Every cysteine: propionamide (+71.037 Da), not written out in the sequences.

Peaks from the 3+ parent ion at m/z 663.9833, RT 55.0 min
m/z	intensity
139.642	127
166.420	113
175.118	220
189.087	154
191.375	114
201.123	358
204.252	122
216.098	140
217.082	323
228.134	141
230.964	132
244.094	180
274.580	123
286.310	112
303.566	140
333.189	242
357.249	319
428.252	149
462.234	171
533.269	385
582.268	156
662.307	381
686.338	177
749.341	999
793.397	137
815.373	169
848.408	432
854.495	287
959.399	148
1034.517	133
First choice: SELQDIEAQQVSEAESAR, high, 99%
Matched intensity: 61%
Bonds covered: 10 of 17
Source protein: Golgin subfamily A member 5 (GOLGA5, A5D7A5)
Organism: Bos taurus
Order taken from the database: S1-E2, L3-I6, A8-Q10, S16-A17
Marked peaks:
ion	m/z
y1	175.118
y3	333.189
y4	462.234
y5	533.269
y6	662.307
y7	749.341
y8	848.408
b2	217.082
b6	686.338
b7	815.373
a2	189.087
QD-CO internal	216.098
QV internal	228.134
QD internal	244.094

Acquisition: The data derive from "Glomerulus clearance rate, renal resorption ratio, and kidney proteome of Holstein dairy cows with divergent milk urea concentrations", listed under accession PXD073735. Organism of origin: Bos taurus. Proteins were digested with trypsin. Spectrometer: Q Exactive HF.